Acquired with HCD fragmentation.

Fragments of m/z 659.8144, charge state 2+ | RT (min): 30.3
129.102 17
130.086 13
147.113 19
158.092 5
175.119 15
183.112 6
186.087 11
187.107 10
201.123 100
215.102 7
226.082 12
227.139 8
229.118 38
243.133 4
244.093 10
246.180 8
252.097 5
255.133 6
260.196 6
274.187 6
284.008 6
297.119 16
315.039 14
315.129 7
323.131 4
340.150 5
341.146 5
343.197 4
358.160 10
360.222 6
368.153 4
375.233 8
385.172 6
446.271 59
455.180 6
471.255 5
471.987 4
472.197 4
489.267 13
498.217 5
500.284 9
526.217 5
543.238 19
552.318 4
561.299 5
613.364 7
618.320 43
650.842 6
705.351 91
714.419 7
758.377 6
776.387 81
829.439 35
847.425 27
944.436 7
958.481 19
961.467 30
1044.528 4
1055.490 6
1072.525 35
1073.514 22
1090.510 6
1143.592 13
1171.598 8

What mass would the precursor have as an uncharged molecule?
1317.614 Da, obtained as 2 × (m/z − 1.00728).

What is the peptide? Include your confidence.
DLENAASGDATVR
Chance of being right: 99%

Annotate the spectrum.
175.12 (y1), 274.19 (y2), 375.23 (y3), 446.27 (y4), 561.30 (y5), 618.32 (y6), 705.35 (y7), 776.39 (y8), 847.43 (y9), 961.47 (y10), 1090.51 (y11), 229.12 (b2), 358.16 (b3), 543.24 (b5), 158.09 (y1-NH3), 758.38 (y8-H2O), 944.44 (y10-NH3), 340.15 (b3-H2O), 455.18 (b4-NH3), 526.22 (b5-NH3), 201.12 (a2), 186.09 (int. NA), 226.08 (int. EN-H2O), 243.13 (int. LE), 244.09 (int. EN), 297.12 (int. ENA-H2O), 315.13 (int. ENA)

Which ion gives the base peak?
m/z 201.123 represents a2, namely the first 2 residues (DL), charge 1+, minus CO.

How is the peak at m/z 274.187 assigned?
The peak at m/z 274.187 is assigned to y2, which represents the last 2 residues (VR), charge 1+.